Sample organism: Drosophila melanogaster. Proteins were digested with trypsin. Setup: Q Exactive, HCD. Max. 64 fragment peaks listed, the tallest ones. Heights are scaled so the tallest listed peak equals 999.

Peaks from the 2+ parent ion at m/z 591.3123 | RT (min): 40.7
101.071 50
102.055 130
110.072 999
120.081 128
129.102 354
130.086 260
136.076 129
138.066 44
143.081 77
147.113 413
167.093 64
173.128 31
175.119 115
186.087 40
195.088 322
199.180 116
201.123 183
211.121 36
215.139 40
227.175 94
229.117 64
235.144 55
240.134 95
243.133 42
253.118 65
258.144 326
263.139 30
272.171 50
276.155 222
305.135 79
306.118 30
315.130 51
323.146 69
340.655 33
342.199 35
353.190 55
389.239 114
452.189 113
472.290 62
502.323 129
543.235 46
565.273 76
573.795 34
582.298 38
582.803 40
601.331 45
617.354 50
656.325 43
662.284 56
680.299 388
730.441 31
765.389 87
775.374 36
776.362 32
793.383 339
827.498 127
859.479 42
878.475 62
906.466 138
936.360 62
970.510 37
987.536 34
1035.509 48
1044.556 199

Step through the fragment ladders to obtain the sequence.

The 2+ precursor at m/z 591.3123 corresponds to a neutral mass of 1180.610 Da.

Series: y; read from: C-terminus; start: water plus a proton (19.018):
y1 147.113: +128.095 = K
y2 276.155: +129.042 = E
y3 389.239: +113.084 = L/I
y4 502.323: +113.084 = L/I
y5 617.354: +115.031 = D
y6 730.441: +113.087 = L/I
y7 859.479: +129.038 = E
y8 987.536: +128.057 = Q
y9 1044.556: +57.020 = G
From the last y ion to the intact peptide (MH+): 137.06 = H

b ladder from the N-terminus, baseline proton = 1.007:
b2 195.088: +194.081 = a gap that fits G + H (order open)
b3 323.146: +128.058 = Q
b4 452.189: +129.043 = E
b5 565.273: +113.084 = L/I
b6 680.299: +115.026 = D
b7 793.383: +113.084 = L/I
b8 906.466: +113.083 = L/I
b9 1035.509: +129.043 = E
Step from the last b ion to MH+ less water: 128.10 = K

The peptide matched here is HGQEIDLLEK; its mass is calculated as 1180.609 Da. The ladders do not distinguish L from I.

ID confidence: secure, 99%
Annotation: 147.113 = y1; 276.155 = y2; 389.239 = y3; 502.323 = y4; 617.354 = y5; 730.441 = y6; 859.479 = y7; 987.536 = y8; 1044.556 = y9; 195.088 = b2; 323.146 = b3; 452.189 = b4; 565.273 = b5; 680.299 = b6; 340.655 = b6^2; 793.383 = b7; 906.466 = b8; 1035.509 = b9; 129.102 = y1-18; 130.086 = y1-17; 258.144 = y2-18; 970.510 = y8-17; 305.135 = b3-18; 306.118 = b3-17; 662.284 = b6-18; 775.374 = b7-18; 776.362 = b7-17; 167.093 = a2; 765.389 = a7; 878.475 = a8; 582.803 = precursor-17^2; 186.087 = int GQ; 199.180 = int LL-28; 201.123 = int ID-28; 215.139 = int EI-28; 227.175 = int LL; 229.117 = int ID; 243.133 = int EI; 315.130 = int GQE; 101.071 = imm(Q); 102.055 = imm(E); 110.072 = imm(H)